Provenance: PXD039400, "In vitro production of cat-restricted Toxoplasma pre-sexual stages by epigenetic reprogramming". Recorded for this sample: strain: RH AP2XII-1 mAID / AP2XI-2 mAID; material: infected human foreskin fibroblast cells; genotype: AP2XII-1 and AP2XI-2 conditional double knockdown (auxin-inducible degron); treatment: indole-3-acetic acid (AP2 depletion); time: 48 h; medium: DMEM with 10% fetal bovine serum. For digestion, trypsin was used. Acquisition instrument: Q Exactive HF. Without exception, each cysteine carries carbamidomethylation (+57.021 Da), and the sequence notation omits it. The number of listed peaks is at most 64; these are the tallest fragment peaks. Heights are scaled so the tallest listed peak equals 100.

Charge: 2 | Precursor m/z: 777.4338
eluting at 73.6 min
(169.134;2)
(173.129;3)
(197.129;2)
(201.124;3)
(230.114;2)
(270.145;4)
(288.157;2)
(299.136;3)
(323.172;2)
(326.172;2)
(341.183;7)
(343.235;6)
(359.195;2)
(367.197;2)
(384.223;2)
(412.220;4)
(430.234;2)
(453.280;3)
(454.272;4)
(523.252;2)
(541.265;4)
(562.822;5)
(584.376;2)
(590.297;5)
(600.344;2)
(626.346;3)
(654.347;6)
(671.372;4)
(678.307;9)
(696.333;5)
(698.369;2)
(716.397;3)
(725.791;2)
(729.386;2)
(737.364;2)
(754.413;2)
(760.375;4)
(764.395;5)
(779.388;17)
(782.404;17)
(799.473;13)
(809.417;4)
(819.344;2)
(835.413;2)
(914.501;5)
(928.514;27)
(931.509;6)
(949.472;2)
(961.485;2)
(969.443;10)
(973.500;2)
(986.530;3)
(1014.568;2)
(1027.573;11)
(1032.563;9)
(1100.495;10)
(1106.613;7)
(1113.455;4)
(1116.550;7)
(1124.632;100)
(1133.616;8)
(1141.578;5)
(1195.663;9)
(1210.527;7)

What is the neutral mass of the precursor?
The value is 1552.853 Da, the product of (m/z − 1.00728) and 2.

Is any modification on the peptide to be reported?
Modifications to report: none.

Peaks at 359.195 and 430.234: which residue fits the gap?
The spacing comes out at 71.039. That corresponds to alanine (A), residue mass 71.037.

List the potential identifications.
SLSAAPVEGSALQPVK [99%]

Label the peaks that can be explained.
169.134 is int PV-CO, 173.129 is a(2), 197.129 is int PV, 201.124 is b(2), 230.114 is int SAA, 270.145 is b(3)-H2O, 288.157 is b(3), 326.172 is int PVE, 341.183 is b(4)-H2O, 343.235 is y(3), 359.195 is b(4), 412.220 is b(5)-H2O, 430.234 is b(5), 453.280 is y(4)-H2O, 454.272 is y(4)-NH3, 541.265 is int PVEGSA, 562.822 is y(11)++, 584.376 is y(5), 626.346 is b(7), 799.473 is y(8), 928.514 is y(9), 1027.573 is y(10), 1106.613 is y(11)-H2O, 1124.632 is y(11), 1195.663 is y(12)